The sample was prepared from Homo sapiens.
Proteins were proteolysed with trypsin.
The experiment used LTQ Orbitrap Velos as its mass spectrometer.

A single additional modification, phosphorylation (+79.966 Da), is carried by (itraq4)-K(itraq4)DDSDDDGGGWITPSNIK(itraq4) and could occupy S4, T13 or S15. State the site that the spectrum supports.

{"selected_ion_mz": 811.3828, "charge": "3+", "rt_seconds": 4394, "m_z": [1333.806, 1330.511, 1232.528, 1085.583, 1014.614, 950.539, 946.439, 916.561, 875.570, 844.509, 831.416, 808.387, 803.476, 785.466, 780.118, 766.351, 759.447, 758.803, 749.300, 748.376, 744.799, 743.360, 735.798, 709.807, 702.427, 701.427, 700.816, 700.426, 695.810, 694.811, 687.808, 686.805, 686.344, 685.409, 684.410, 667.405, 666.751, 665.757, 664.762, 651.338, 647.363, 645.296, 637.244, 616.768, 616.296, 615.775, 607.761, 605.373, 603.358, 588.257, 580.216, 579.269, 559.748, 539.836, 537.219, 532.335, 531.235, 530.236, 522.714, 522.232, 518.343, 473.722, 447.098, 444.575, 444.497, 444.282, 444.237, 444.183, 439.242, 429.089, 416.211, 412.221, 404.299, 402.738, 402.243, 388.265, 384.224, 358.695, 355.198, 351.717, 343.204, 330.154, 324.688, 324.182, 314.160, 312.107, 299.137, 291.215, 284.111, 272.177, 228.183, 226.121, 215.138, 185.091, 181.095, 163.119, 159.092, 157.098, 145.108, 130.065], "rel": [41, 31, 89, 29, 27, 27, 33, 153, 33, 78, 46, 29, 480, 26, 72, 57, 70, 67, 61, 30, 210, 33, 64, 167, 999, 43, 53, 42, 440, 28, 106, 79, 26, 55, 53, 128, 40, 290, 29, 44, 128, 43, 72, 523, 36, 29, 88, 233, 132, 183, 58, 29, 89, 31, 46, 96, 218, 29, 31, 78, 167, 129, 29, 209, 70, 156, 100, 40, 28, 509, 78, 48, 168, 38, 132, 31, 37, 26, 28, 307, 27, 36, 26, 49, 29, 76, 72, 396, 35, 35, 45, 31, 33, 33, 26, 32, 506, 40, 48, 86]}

The assignment to S4 agrees with b10(2+) at 665.757, y6 at 803.476 and y7 at 916.561, while the assignment to T13 does not. It is S4, and not S15, that fits y5(2+) at 351.717, y5 at 702.427 and y6 at 803.476. Modified at S4: (itraq4)-K(itraq4)DDS(ph)DDDGGGWITPSNIK(itraq4).

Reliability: 0.99
Annotation:
ion	m/z
y1 +K(itraq4)	291.215
y2 +I	404.299
y3 +N	518.343
y4 +S	605.373
y5 +P	702.427
y5(2+)	351.717
y6 +T	803.476
y6(2+)	402.243
y7 +I	916.561
b2 +(itraq4)-K(itraq4)D	532.335
b3 +D	647.363
b3(2+)	324.182
b6(2+) +S(ph)DD	522.714
b7(2+) +D	580.216
b9(2+) +GG	637.244
b10 +G	1330.511
b10(2+)	665.757
b11(2+) +W	758.803
y5-H2O	684.410
y5-NH3	685.409
y5-NH3(2+)	343.204
y6-H2O	785.466
b4-H3PO4(2+)	358.695
b5-H3PO4	831.416
b5-H3PO4(2+)	416.211
b6-H3PO4	946.439
b6-H3PO4(2+)	473.722
b7-H3PO4(2+)	531.235
b8-H3PO4(2+)	559.748
b9-H3PO4(2+)	588.257
b10-H3PO4	1232.528
b10-H3PO4(2+)	616.768
b11-H3PO4(2+)	709.807
b12-H3PO4(2+)	766.351
PS-CO internal	157.098
PS internal	185.091
IT internal	215.138
PSN internal	299.137
PSNI internal	412.221
Imm-W	159.092
cleaved tag	145.108
b3(2+) isotope	324.688
y6(2+) isotope	402.738